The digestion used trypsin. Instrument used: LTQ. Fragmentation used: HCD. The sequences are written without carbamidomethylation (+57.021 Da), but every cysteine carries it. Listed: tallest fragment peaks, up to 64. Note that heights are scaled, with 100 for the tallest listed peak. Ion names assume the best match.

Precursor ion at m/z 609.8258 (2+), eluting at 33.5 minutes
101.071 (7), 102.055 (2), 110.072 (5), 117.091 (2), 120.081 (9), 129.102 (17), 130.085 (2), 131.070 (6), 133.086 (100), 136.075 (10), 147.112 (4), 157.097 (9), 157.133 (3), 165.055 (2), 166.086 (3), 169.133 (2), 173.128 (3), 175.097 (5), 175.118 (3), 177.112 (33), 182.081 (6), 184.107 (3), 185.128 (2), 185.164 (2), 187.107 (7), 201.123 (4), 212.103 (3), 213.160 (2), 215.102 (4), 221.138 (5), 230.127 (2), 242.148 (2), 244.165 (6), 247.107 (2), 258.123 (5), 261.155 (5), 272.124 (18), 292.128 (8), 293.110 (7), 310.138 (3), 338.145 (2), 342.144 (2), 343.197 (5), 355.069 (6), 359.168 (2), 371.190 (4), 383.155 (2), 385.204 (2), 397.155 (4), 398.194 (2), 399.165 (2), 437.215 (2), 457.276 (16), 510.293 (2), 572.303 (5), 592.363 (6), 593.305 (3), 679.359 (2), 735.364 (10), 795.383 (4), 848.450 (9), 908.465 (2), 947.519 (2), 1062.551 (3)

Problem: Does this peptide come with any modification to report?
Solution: No, none to report.

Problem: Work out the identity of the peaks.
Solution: y1 at 147.112; y3 at 261.155; y5 at 457.276; y6 at 572.303; y7 at 735.364; y8 at 848.450; y9 at 947.519; y10 at 1062.551; b2 at 157.097; b3 at 272.124; b4 at 371.190; y1-NH3 at 130.085; y2-NH3 at 187.107; y4-NH3 at 343.197; a2 at 129.102; immonium Y at 136.075

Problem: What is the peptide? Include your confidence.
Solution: GVDVLYDPVGGK, fairly high

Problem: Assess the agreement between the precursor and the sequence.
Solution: Calculated m/z 609.8219 implies an error of +6.4 ppm.

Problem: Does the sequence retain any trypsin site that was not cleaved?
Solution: Missed cleavages: none.

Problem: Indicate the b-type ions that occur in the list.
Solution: b2, b3 and b4.